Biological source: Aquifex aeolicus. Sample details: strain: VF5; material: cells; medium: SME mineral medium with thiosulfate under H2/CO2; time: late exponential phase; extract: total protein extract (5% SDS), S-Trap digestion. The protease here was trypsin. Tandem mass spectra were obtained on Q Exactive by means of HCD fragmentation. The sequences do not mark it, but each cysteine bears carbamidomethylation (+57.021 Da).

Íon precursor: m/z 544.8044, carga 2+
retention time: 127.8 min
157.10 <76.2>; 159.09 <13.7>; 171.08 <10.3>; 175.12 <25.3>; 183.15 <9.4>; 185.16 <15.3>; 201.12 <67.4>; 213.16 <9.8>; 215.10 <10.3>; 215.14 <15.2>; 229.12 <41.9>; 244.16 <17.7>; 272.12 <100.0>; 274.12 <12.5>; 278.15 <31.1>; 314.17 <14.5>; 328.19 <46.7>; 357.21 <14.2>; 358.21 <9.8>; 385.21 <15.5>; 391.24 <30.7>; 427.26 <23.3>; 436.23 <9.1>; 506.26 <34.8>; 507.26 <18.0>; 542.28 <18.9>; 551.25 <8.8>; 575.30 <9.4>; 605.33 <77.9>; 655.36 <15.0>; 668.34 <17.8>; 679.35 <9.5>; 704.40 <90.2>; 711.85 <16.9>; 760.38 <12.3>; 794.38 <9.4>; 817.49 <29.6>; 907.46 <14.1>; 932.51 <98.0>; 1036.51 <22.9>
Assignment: GVDLVVDIMK
Match confidence: almost certain
Mods: none
Monoisotopic mass: 1087.5947 Da
Precursor error: -0.4 ppm
Explained intensity: 74%
Taxon: Aquifex aeolicus
Precursor neutral mass: 1087.594 Da
Order not shown by the fragments: G1-V2, M9-K10
Labelled peaks:
272.12: b3+
932.51: y8+
704.40: y6+
605.33: y5+
157.10: b2+
201.12: internal DL-CO
328.19: internal VDL
229.12: internal DL
506.26: y4+
278.15: y2+
391.24: y3+
817.49: y7+
427.26: internal VDLV
385.21: b4+
185.16: internal LV-CO
314.17: internal VVD
357.21: a4+
215.10: internal VD
213.16: internal LV